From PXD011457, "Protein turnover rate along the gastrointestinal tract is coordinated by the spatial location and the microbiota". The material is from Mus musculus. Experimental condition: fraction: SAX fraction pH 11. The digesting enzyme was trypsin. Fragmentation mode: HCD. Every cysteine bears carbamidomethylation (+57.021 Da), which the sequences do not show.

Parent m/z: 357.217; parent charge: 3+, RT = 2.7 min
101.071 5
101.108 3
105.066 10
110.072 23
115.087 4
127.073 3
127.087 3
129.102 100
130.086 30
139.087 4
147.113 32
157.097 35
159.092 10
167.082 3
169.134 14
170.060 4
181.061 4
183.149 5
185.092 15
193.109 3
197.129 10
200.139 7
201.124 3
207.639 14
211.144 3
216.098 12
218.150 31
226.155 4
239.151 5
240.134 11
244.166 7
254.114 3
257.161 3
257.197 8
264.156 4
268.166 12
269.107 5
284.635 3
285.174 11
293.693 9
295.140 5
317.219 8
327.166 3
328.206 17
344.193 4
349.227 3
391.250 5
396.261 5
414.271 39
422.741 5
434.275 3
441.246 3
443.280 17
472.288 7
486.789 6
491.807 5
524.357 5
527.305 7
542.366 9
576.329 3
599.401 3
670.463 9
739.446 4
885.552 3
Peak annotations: 147.113 is y1 +K; 218.150 is y2 +A; 317.219 is y3 +V; 414.271 is y4 +P; 207.639 is y4^2; 542.366 is y5 +K; 670.463 is y6 +K; 885.552 is y8 +SQ; 443.280 is y8^2; 491.807 is y9^2 +P; 328.206 is y9^3; 185.092 is b2 +SP; 129.102 is y1-H2O; 130.086 is y1-NH3; 200.139 is y2-H2O; 201.124 is y2-NH3; 396.261 is y4-H2O; 391.250 is y7-NH3^2; 434.275 is y8-H2O^2; 167.082 is b2-H2O; 254.114 is b3-H2O; 157.097 is a2; 169.134 is int(PV-CO); 197.129 is int(PV); 216.098 is int(SQ); 226.155 is int(KP); 257.161 is int(QK); 257.197 is int(KK); 268.166 is int(PVA); 344.193 is int(SQK); 441.246 is int(PSQK); 472.288 is int(SQKK); 101.071 is immonium Q; 101.108 is immonium K
Rank 1: SPSQKKPVAK (99%)
Mods: none; Calculated mass: 1068.6291 Da; Bonds covered: 8 of 9; Source protein: Core histone macro-H2A.1 (Macroh2a1, Q9QZQ8); Location: 138-147; Precursor neutral mass: 1068.629 Da; Residues whose order the peaks leave open: S3-Q4